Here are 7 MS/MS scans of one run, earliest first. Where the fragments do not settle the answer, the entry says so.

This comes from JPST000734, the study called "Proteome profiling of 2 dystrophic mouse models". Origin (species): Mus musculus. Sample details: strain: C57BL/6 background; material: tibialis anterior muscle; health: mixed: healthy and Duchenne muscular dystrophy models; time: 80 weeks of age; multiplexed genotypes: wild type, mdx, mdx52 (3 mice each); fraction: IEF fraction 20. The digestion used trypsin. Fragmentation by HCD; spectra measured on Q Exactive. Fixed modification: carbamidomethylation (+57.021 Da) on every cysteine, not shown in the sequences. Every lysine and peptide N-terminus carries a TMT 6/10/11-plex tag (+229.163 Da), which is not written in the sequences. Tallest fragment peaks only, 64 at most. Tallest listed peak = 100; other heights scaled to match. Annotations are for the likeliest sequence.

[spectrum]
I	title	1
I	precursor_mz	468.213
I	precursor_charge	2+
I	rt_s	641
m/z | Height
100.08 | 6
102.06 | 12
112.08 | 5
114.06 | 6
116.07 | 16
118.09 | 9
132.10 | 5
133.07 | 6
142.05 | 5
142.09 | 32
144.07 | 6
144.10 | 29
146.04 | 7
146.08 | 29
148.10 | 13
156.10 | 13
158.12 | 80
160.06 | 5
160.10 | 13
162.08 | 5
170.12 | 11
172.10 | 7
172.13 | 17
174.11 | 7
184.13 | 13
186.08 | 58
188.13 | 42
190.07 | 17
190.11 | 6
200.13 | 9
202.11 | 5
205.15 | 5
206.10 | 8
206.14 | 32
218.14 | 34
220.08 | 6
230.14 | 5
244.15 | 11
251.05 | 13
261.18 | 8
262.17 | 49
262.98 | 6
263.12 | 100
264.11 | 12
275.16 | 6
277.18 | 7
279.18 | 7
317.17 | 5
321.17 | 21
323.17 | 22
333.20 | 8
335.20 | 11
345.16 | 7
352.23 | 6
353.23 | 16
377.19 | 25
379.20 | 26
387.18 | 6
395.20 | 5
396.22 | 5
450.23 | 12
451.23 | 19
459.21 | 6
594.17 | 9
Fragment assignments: -
Match: unknown
Observed mass: 934.411 Da

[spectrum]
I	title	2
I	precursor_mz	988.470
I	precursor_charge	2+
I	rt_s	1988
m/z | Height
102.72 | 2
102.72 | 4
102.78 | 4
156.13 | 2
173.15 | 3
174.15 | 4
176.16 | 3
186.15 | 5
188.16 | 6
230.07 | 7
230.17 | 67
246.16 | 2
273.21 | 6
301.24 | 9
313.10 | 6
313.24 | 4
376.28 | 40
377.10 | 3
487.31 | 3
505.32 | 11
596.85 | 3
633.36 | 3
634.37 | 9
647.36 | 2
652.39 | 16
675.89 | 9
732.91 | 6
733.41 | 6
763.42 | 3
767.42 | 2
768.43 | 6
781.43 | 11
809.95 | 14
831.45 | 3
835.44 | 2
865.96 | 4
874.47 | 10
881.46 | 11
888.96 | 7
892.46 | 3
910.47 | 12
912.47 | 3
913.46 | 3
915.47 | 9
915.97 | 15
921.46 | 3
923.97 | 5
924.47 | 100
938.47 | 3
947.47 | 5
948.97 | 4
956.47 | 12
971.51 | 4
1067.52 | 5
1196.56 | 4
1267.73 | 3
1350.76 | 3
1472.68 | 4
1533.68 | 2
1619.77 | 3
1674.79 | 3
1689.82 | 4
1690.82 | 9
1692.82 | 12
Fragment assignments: -
Match: unknown
Observed mass: 1974.925 Da

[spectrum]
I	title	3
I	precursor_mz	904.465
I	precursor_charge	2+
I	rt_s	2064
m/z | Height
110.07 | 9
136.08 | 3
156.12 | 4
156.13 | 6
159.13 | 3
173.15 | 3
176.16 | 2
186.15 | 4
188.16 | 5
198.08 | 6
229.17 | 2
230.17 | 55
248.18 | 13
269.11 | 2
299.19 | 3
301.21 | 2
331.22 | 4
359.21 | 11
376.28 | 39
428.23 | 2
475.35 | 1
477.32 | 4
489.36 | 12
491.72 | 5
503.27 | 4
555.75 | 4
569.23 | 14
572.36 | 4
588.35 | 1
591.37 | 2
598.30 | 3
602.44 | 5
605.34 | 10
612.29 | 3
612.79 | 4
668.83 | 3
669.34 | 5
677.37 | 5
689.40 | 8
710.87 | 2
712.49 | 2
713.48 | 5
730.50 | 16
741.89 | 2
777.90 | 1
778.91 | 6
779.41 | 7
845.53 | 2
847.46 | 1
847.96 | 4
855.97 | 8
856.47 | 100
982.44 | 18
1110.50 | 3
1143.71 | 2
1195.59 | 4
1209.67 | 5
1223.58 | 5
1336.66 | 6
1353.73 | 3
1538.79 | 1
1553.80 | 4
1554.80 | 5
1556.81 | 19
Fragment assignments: -
Match: no peptide assigned
Observed mass: 1806.915 Da

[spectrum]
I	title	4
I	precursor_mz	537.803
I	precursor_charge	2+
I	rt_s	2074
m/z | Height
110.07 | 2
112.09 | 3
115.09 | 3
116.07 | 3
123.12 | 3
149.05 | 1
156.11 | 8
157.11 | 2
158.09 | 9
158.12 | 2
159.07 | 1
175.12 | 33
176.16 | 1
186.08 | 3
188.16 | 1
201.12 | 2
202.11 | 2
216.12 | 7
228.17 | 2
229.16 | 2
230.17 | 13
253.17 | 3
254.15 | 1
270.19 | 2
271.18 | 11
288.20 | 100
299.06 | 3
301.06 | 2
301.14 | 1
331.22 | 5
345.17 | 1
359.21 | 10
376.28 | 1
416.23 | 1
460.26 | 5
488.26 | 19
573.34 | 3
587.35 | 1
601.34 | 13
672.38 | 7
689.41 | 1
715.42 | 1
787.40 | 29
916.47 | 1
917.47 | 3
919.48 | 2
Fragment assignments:
- imm R-NH3, 112.09
- y1-H2O, 157.11
- y1-NH3, 158.09
- y1, 175.12
- tag ion, 230.17
- y2-H2O, 270.19
- y2-NH3, 271.18
- y2, 288.20
- a1, 331.22
- b1, 359.21
- a2, 460.26
- b2, 488.26
- a3, 573.34
- y5, 587.35
- b3, 601.34
- b4, 672.38
- b5, 787.40
Match: EELADLR
Probability: 0.98
Could also be: n/a
Explained intensity: 80%
Observed mass: 1073.591 Da

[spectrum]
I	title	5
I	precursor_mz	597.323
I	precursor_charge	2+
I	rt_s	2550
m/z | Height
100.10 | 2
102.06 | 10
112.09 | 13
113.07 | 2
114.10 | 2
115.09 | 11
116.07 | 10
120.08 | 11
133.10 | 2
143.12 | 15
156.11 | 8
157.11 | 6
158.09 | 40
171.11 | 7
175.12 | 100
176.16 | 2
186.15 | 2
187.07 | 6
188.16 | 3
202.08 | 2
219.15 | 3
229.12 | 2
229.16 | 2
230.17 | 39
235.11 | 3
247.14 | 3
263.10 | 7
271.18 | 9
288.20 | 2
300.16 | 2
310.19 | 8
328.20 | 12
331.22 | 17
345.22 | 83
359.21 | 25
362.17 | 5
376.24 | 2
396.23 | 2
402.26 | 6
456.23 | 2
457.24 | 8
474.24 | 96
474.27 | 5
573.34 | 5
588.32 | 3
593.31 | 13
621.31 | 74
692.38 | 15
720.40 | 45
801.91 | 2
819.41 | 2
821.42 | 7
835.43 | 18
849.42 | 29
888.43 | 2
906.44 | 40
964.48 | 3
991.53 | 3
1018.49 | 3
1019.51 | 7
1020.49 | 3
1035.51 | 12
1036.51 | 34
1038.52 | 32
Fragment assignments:
- imm E, 102.06
- imm R-NH3, 112.09
- imm F, 120.08
- internal-AV-CO, 143.12
- y1-H2O, 157.11
- y1-NH3, 158.09
- internal-AV, 171.11
- y1, 175.12
- internal-FV-CO, 219.15
- internal-VE, 229.12
- tag ion, 230.17
- internal-DF-CO, 235.11
- internal-FV, 247.14
- internal-DF, 263.10
- internal-VEA, 300.16
- y3-NH3, 328.20
- a1, 331.22
- y3, 345.22
- b1, 359.21
- internal-DFV, 362.17
- b2-H2O, 456.23
- y4-NH3, 457.24
- b2, 474.24
- y4, 474.27
- y5, 573.34
- precursor-H2O++, 588.32
- a3, 593.31
- b3, 621.31
- y6, 720.40
- a5, 821.42
- y7, 835.43
- b5, 849.42
Match: EDFVEAVR
Probability: 0.99
Could also be: n/a
Explained intensity: 74%
Observed mass: 1192.631 Da

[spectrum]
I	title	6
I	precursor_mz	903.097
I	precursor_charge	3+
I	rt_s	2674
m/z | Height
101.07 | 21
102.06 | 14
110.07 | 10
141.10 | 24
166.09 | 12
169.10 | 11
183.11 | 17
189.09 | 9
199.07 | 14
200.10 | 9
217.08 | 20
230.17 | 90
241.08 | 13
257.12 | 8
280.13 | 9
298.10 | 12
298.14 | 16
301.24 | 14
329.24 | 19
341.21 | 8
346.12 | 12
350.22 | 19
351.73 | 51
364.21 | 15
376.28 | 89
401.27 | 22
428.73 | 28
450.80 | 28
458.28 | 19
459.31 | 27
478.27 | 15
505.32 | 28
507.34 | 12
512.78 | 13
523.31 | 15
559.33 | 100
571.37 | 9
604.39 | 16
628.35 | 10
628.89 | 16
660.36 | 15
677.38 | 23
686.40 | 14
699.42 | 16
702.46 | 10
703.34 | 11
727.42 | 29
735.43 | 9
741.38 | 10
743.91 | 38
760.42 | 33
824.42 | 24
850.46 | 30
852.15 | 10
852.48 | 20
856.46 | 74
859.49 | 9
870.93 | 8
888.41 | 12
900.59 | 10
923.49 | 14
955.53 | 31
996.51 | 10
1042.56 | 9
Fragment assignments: -
Match: no reliable match
Observed mass: 2706.269 Da

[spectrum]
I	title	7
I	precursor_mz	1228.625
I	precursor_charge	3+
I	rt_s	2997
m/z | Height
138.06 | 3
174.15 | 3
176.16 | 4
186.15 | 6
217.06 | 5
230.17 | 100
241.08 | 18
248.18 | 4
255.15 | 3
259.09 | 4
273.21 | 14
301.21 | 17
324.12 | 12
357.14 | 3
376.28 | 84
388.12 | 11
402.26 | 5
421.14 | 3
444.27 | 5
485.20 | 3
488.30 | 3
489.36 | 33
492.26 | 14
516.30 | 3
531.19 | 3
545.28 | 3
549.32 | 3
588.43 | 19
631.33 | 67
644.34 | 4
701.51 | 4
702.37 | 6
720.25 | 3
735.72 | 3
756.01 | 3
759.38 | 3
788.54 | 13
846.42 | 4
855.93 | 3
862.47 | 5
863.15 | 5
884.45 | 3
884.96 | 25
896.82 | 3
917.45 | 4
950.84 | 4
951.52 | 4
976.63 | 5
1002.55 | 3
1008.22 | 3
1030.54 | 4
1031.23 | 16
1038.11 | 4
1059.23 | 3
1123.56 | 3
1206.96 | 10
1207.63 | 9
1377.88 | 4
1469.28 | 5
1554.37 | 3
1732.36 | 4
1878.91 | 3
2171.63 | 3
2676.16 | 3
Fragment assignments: -
Match: no confident match
Observed mass: 3682.853 Da